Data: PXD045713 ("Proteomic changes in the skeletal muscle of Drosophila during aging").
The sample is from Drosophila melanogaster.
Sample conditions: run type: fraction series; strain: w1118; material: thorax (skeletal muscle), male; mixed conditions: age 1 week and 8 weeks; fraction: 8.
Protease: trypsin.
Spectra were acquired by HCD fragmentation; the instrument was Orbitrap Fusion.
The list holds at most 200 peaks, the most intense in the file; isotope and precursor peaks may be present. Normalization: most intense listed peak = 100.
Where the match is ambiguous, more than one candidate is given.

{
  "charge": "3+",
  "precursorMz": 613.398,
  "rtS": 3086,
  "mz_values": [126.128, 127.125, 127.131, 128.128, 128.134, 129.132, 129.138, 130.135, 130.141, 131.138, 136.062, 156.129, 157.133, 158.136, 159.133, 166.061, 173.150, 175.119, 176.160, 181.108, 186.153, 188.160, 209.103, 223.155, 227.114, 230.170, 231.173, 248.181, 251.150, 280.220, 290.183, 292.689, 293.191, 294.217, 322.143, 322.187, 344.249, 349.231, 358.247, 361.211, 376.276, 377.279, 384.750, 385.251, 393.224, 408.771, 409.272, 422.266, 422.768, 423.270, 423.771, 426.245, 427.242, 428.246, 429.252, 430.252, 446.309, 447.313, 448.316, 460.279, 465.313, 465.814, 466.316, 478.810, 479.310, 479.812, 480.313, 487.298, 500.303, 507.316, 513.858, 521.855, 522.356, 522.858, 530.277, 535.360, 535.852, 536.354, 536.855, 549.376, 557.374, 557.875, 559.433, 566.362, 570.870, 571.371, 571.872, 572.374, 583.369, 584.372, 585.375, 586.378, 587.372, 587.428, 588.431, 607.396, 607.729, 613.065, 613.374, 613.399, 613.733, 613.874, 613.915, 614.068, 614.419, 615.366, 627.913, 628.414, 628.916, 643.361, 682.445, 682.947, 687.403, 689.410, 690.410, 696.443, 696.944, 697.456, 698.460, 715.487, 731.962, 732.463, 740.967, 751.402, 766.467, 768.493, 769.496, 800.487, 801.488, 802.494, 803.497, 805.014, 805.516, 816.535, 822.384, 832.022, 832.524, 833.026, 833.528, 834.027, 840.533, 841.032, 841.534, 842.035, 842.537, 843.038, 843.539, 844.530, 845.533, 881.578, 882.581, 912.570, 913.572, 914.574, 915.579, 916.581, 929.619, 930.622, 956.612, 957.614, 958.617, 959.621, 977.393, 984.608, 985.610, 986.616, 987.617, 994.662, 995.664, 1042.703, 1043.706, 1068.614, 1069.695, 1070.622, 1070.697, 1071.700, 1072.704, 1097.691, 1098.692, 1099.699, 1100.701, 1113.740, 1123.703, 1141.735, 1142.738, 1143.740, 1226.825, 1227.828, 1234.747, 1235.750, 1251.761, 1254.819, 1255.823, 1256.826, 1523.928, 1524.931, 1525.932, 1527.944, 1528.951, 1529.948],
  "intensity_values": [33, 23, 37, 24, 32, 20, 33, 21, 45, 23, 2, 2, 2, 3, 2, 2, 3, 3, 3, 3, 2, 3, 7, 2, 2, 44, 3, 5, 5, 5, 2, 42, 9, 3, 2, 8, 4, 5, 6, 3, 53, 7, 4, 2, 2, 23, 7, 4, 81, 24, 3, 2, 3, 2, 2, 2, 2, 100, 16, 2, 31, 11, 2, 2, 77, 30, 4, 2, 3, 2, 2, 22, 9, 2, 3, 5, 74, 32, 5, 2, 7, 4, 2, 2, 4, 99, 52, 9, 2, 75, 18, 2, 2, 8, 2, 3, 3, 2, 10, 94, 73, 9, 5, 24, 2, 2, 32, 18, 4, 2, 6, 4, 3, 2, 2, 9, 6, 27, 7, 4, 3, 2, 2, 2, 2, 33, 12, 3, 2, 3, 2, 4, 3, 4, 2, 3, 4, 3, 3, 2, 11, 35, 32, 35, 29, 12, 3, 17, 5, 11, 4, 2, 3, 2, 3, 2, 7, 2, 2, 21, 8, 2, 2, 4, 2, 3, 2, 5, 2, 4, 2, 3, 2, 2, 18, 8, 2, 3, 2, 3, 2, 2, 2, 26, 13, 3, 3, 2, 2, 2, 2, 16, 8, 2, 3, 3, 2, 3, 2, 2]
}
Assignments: {"126.13": "reporter", "127.13": "reporter", "127.13": "reporter", "128.13": "reporter", "128.13": "reporter", "129.13": "reporter", "129.14": "reporter", "130.14": "reporter", "130.14": "reporter", "131.14": "reporter", "181.11": "HA-CO internal", "209.10": "HA internal", "223.16": "LH-CO internal", "230.17": "intact tag", "231.17": "intact tag M+1", "251.15": "LH internal", "292.69": "y3^2", "293.19": "y3^2 M+1", "294.22": "b1^2", "322.19": "ALH internal", "349.23": "y4^2", "358.25": "b2^2", "376.28": "y1", "377.28": "y1 M+1", "384.75": "y5^2", "385.25": "y5^2 M+1", "393.22": "ALHA internal", "422.77": "b3^2", "423.27": "b3^2 M+1", "423.77": "b3^2 M+2", "447.31": "y2", "448.32": "y2 M+1", "479.31": "b4^2", "479.81": "b4^2 M+1", "480.31": "b4^2 M+2", "535.85": "b5^2", "536.35": "b5^2 M+1", "536.86": "b5^2 M+2", "559.43": "a1", "566.36": "y3-H2O", "571.37": "b6^2", "571.87": "b6^2 M+1", "572.37": "b6^2 M+2", "584.37": "y3", "585.38": "y3 M+1", "586.38": "y3 M+2", "587.43": "b1", "588.43": "b1 M+1", "607.40": "precursor-H2O^3", "607.73": "precursor-H2O^3 M+1", "613.40": "precursor^3", "613.73": "precursor^3 M+1", "614.07": "precursor^3 M+2", "627.91": "b7^2", "628.41": "b7^2 M+1", "628.92": "b7^2 M+2", "696.44": "b8^2", "696.94": "b8^2 M+1", "697.46": "y4", "698.46": "y4 M+1", "715.49": "b2", "731.96": "b9^2", "732.46": "b9^2 M+1", "768.49": "y5", "769.50": "y5 M+1", "816.54": "a3", "844.53": "b3", "845.53": "b3 M+1", "881.58": "y6", "882.58": "y6 M+1", "929.62": "a4", "930.62": "a4 M+1", "957.61": "b4", "958.62": "b4 M+1", "959.62": "b4 M+2", "994.66": "y7", "995.66": "y7 M+1", "1042.70": "a5", "1043.71": "a5 M+1", "1070.70": "b5", "1071.70": "b5 M+1", "1072.70": "b5 M+2", "1113.74": "a6", "1123.70": "y8", "1141.74": "b6", "1142.74": "b6 M+1", "1143.74": "b6 M+2", "1226.83": "a7", "1227.83": "a7 M+1", "1251.76": "y9", "1254.82": "b7", "1255.82": "b7 M+1", "1256.83": "b7 M+2"}
Best match: [TMT6plex]-K[TMT6plex]QELIALHAK[TMT6plex] [confident]
Modified residues: a TMT 6/10/11-plex tag on the N-terminus, a TMT 6/10/11-plex tag on K1 and a TMT 6/10/11-plex tag on K10 | Chemical formula: C76[13C]12H151N18[15N]3O20 | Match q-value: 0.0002 | Source protein: Large ribosomal subunit protein eL19 (RpL19, P36241) | Position in protein: 181-190 | Observed mass: 1837.172 Da | Residues whose order the peaks leave open: none